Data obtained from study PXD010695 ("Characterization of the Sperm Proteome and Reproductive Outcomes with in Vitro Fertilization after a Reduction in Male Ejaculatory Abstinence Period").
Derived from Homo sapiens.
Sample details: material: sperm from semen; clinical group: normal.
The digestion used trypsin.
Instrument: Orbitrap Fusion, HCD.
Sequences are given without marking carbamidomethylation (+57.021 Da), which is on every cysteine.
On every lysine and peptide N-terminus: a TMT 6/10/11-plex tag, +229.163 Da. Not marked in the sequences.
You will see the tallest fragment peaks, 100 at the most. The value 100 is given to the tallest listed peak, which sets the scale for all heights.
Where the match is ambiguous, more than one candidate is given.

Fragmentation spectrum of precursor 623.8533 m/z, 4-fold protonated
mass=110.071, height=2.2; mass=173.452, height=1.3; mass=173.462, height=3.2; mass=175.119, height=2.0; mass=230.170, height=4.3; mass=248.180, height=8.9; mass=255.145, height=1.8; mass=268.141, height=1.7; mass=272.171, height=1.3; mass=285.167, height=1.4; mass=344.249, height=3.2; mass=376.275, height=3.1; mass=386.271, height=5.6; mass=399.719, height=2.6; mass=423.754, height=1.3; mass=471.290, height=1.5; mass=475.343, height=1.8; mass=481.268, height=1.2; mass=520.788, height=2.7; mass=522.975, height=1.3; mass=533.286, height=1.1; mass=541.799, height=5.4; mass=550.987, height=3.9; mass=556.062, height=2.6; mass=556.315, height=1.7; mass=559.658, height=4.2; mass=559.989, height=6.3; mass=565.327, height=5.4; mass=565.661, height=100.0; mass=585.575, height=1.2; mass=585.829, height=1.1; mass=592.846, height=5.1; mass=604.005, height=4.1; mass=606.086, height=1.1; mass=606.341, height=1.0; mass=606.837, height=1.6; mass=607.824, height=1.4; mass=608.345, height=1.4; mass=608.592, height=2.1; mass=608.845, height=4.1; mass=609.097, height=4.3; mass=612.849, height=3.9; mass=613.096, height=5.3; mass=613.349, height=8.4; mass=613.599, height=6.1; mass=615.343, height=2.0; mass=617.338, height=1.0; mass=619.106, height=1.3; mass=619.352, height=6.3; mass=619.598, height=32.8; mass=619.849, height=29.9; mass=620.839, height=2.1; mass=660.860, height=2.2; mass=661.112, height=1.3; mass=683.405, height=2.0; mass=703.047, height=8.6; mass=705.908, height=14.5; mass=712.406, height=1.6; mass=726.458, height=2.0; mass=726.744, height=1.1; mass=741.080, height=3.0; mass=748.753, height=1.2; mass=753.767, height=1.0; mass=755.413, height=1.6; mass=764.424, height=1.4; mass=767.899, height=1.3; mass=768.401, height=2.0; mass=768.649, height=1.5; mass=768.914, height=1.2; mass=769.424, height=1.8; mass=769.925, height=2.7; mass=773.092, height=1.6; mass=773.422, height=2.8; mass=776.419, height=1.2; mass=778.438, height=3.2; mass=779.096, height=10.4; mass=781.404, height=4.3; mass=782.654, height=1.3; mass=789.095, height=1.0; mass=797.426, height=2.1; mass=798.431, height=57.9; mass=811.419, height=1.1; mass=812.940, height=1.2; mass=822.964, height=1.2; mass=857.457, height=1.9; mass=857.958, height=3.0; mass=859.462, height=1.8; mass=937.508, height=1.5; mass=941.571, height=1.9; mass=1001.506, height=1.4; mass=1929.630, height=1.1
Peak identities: 175.12 -> y1 +R; 272.17 -> y2 +P; 941.57 -> y6; 471.29 -> y6^2; 705.91 -> y11^2; 522.98 -> y12^3 +R; 565.66 -> y13^3 +Q; 604.01 -> y14^3 +D; 703.05 -> y17^3 +PAE; 386.27 -> b1 +R; 683.41 -> b4 +PAE; 798.43 -> b5 +D; 399.72 -> b5^2; 541.80 -> b7^2 +QR; 776.42 -> b12^2; 741.08 -> b16^3; 255.15 -> y2-17; 613.35 -> y9-17^2; 781.40 -> b5-17; 533.29 -> b7-17^2; 767.90 -> b12-17^2; 619.35 -> precursor-18^4; 619.60 -> precursor-17^4; 285.17 -> int. QR; 230.17 -> tag ion; 619.85 -> precursor-17^4 iso1; 768.40 -> b12-17^2 iso1
Top hit: RPAEDQRPAGMLPNKTPR
Estimated confidence: fairly high
Intensity explained: 66% | Backbone bonds with an ion: 8 of 17 | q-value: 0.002 | Protein match: Protein SPATA31F1 (SPATA31F1, Q6ZU69) | Taxon: Homo sapiens | Neutral mass: 2491.384 Da